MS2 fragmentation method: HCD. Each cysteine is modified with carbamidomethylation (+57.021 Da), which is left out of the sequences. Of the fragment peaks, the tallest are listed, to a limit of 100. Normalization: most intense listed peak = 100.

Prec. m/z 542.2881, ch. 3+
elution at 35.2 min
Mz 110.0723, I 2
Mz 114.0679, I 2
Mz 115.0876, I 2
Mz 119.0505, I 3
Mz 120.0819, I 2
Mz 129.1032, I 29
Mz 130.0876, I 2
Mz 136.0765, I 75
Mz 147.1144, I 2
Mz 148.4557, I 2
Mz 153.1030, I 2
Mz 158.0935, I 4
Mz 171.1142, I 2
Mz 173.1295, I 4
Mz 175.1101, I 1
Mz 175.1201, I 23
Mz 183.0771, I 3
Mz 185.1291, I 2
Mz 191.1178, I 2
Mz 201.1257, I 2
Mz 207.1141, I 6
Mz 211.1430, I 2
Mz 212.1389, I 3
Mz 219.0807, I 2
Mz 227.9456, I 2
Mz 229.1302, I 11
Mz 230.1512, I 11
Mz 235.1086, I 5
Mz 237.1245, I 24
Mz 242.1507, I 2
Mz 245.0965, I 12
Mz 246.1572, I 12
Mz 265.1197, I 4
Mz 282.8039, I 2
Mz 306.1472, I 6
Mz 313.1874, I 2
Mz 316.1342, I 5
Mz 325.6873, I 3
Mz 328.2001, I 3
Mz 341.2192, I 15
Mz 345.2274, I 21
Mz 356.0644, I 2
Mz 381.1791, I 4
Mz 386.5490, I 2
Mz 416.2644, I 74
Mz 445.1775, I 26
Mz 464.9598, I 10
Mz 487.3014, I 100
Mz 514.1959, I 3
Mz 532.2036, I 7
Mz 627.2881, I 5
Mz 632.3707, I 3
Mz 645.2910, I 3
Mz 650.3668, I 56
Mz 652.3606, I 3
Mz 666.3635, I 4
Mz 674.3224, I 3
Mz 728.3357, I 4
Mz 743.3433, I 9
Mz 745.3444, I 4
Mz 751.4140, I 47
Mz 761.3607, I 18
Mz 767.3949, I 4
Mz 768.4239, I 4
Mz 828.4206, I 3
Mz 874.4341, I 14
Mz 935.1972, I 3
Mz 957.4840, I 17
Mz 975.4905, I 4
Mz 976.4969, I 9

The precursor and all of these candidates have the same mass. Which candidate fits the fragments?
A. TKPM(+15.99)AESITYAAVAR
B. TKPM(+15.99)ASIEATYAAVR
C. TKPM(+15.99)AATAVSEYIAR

It's A: TKPM(+15.99)AESITYAAVAR. Matches among the b and y ions: 14 for A, 6 for B and 3 for C.

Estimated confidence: 95%
Identified fragments:
136.0765 immonium Y
158.0935 y1-17
171.1142 AV internal
173.1295 SI-28 internal
175.1201 y1
201.1257 SI internal
207.1141 YA-28 internal
212.1389 b2-18
219.0807 M(+15.99)A internal
229.1302 y2-17
230.1512 b2
235.1086 YA internal
237.1245 TY-28 internal
242.1507 AAV internal
245.0965 PM(+15.99) internal
246.1572 y2
265.1197 TY internal
306.1472 YAA internal
313.1874 AAVA internal
316.1342 PM(+15.99)A internal
325.6873 y6^2
328.2001 y3-17
345.2274 y3
381.1791 b7^2
416.2644 y4
445.1775 PM(+15.99)AE internal
487.3014 y5
645.2910 PM(+15.99)AESI internal
650.3668 y6
674.3224 b6
743.3433 b7-18
751.4140 y7
761.3607 b7
874.4341 b8
957.4840 b9-18
975.4905 b9